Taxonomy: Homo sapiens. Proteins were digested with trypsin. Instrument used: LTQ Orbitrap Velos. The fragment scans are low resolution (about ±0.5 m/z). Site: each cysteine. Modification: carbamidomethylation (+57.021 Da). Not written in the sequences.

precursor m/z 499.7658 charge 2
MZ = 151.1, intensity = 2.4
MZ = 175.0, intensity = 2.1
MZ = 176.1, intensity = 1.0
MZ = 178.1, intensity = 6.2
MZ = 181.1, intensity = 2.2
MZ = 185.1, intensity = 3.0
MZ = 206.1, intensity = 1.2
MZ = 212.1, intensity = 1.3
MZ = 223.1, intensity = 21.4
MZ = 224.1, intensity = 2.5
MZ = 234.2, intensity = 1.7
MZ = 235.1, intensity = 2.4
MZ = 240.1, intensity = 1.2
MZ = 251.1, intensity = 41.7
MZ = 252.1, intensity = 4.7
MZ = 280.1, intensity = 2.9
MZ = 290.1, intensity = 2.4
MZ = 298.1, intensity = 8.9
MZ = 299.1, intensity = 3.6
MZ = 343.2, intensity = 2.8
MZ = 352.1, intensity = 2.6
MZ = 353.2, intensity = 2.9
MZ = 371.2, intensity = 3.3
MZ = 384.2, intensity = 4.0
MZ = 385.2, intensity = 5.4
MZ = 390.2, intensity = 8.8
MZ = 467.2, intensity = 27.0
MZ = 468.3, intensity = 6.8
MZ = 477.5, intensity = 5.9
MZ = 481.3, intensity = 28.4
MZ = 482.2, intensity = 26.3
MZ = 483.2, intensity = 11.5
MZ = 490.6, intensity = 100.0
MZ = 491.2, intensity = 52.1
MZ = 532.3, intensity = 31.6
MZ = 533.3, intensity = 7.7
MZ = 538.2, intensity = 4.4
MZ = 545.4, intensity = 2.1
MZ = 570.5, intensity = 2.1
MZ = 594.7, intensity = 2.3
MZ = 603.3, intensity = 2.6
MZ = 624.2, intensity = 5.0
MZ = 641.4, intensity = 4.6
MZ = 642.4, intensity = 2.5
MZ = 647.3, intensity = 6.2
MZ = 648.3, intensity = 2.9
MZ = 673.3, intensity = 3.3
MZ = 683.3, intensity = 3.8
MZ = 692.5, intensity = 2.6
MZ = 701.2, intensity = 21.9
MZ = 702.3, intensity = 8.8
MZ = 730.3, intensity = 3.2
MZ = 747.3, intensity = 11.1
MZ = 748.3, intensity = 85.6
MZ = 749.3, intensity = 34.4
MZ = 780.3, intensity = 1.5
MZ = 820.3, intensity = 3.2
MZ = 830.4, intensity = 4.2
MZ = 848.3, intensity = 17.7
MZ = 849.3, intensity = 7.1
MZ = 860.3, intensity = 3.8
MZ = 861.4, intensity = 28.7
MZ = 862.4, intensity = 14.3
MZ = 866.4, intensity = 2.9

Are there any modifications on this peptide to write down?
Reportable modification: yes; a SILAC label on K8.

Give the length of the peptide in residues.
Number of residues: 8.

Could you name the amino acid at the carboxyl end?
Lysine [K].

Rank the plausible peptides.
HLTDAYFK[Label:2H(4)]
Assignment confidence: 0.99
Lower-ranked matches: none in contention

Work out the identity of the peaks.
151.1 -> y1+, 223.1 -> a2+, 251.1 -> b2+, 280.1 -> y2-H2O+, 298.1 -> y2+, 352.1 -> b3+, 467.2 -> b4+, 468.3 -> b4+ M+1, 490.6 -> precursor-H2O++, 532.3 -> y4+, 533.3 -> y4+ M+1, 538.2 -> b5+, 647.3 -> y5+, 648.3 -> y5+ M+1, 673.3 -> a6+, 683.3 -> b6-H2O+, 701.2 -> b6+, 702.3 -> b6+ M+1, 730.3 -> y6-H2O+, 748.3 -> y6+, 749.3 -> y6+ M+1, 820.3 -> a7+, 830.4 -> b7-H2O+, 848.3 -> b7+, 849.3 -> b7+ M+1, 861.4 -> y7+, 862.4 -> y7+ M+1

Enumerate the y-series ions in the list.
y1, y2, y4, y5, y6 and y7.